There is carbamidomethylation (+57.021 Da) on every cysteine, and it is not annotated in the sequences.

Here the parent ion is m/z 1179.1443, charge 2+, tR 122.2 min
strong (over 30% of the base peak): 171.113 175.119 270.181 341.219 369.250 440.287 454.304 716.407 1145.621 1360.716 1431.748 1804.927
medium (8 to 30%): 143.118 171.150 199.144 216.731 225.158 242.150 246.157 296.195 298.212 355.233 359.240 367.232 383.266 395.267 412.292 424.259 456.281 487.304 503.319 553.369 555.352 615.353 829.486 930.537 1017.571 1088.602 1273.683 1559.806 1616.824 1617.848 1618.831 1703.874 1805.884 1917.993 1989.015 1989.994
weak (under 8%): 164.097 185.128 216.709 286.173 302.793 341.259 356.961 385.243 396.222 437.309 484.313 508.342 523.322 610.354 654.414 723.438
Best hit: AVVVALTSGQASQGASTITQQLAR (prob. 99%)
Modifications: none
Molecular formula: C99H173N31O35
Error: +1.3 ppm
Explained intensity: 72%
Bond coverage: 22 of 23
Protein's organism: Proteus mirabilis
Precursor neutral mass: 2356.274 Da
Residues whose order the peaks leave open: A1-V2
Matched peaks: 143.118 [a(2)] | 171.113 [b(2)] | 171.150 [VV-CO internal] | 175.119 [y(1)] | 185.128 [AL internal] | 199.144 [VV internal] | 242.150 [QL internal] | 246.157 [y(2)] | 270.181 [b(3)] | 286.173 [ALT internal] | 298.212 [VVV internal] | 359.240 [y(3)] | 369.250 [b(4)] | 383.266 [VVAL internal] | 385.243 [VALT internal] | 412.292 [a(5)] | 440.287 [b(5)] | 487.304 [y(4)] | 553.369 [b(6)] | 615.353 [y(5)] | 654.414 [b(7)] | 716.407 [y(6)] | 723.438 [b(8)-H2O] | 829.486 [y(7)] | 930.537 [y(8)] | 1017.571 [y(9)] | 1088.602 [y(10)] | 1145.621 [y(11)] | 1273.683 [y(12)] | 1360.716 [y(13)] | 1431.748 [y(14)] | 1559.806 [y(15)] | 1616.824 [y(16)] | 1703.874 [y(17)] | 1804.927 [y(18)] | 1917.993 [y(19)] | 1989.015 [y(20)]

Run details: Species listed for the study: Candida albicans and Proteus mirabilis HI4320. Sample details: strain: HI4320; medium: KBM cell culture medium; treatment: none (unconditioned medium); time: 5 h. Protease: trypsin. Analysis was carried out on Q Exactive HF.